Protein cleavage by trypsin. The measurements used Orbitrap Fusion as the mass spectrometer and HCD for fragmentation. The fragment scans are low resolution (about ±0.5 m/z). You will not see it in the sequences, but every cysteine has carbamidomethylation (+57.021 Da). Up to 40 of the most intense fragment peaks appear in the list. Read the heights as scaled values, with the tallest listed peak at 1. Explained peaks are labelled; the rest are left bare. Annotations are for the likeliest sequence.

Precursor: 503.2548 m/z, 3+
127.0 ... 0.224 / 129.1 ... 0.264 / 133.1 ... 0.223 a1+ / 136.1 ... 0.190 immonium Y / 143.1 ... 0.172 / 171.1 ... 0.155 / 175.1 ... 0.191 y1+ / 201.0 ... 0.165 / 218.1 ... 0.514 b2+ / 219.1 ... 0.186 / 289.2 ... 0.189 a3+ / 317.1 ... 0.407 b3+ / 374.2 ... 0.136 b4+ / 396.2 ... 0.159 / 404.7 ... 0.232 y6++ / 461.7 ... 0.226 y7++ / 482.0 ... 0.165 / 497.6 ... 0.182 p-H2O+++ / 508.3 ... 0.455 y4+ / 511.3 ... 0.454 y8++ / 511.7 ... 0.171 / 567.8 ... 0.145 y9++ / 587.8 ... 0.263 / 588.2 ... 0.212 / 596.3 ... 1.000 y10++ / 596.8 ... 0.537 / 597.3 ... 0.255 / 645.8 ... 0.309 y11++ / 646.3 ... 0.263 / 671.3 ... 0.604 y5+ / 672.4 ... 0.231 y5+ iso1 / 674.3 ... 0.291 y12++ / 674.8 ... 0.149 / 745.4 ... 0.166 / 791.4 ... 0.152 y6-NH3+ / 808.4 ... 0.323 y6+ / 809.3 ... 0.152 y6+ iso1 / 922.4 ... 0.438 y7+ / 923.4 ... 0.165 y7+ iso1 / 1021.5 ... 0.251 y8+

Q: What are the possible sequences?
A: CGVGIVNHYYVAR
Reliability: 99%
Other possibilities: none in contention

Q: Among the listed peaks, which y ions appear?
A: y1, y4, y5, y6, y7, y8, y9, y10, y11 and y12.